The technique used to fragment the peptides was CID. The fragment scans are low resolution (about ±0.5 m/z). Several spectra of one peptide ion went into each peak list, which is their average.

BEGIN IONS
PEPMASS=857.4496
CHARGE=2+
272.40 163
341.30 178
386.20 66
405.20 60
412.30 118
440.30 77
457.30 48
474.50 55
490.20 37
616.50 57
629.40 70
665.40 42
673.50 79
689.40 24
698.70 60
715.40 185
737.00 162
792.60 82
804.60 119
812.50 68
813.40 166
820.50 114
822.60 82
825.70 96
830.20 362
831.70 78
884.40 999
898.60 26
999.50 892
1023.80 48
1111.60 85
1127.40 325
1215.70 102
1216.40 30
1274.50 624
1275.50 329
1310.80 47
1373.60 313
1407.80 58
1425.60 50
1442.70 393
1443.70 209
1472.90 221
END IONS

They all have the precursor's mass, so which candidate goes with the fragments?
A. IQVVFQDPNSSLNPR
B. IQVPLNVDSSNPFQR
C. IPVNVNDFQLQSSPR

Candidate A, IQVVFQDPNSSLNPR.

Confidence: secure
Peaks accounted for: y8 884.40, y9 999.50, y11 1274.50, b13 1442.70, b7 830.20, y11 M+1 1275.50, y10 1127.40, y12 1373.60, y13 1472.90, b13 M+1 1443.70, b6 715.40, b3 341.30, b7-NH3 813.40, y2 272.40, y13^2+ 737.00, a4 412.30, b11 1215.70, b10-NH3 1111.60, y6 673.50, b4 440.30, b7-H2O 812.50, y3 386.20, b13-NH3 1425.60, b12-H2O 1310.80